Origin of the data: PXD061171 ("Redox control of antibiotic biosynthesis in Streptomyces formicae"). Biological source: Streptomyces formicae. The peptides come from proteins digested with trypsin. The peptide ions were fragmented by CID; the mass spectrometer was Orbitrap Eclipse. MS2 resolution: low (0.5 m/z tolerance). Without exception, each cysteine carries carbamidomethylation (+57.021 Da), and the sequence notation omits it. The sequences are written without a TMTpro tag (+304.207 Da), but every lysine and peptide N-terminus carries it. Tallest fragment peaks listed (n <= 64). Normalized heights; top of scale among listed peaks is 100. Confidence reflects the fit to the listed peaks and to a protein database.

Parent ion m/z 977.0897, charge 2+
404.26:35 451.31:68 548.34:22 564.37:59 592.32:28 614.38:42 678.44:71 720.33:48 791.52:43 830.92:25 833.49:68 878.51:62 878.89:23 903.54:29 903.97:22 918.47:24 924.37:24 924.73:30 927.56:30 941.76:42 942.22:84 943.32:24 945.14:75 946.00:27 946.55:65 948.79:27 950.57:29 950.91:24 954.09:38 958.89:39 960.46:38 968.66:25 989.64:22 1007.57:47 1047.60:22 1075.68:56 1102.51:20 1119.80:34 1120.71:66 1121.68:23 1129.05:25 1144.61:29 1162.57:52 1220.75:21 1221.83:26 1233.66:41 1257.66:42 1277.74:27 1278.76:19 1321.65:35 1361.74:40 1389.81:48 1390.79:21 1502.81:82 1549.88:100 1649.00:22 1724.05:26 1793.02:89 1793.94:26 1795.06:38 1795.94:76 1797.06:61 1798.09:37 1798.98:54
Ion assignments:
451.31,y1
678.44,y3
791.52,y4
878.51,y5
1007.57,y6
1120.71,y7
1233.66,y8
1361.74,y9
1549.88,y11
404.26,b1
592.32,b3
720.33,b4
833.49,b5
946.55,b6
1075.68,b7
1162.57,b8
1389.81,b10
1502.81,b11
989.64,y6-H2O
1144.61,b8-H2O
1257.66,b9-H2O
1047.60,a7
564.37,y2 or a3
1121.68,y7 iso1
1390.79,b10 iso1
Proposed peptides:
1. VGMQILESLNLK 0.99
Mods: only the fixed ones | Chemical formula: C75[13C]14H155N17[15N]4O24S | Mass error: +1.2 ppm | Intensity explained: 47% | Cleavages seen: 10 of 11 | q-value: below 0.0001 | Protein: 4-hydroxy-3-methylbut-2-en-1-yl diphosphate synthase (flavodoxin) (ispG, A0A291QGM1) | Precursor neutral mass: 1952.165 Da | Order not fixed by the main ion series: G2-M3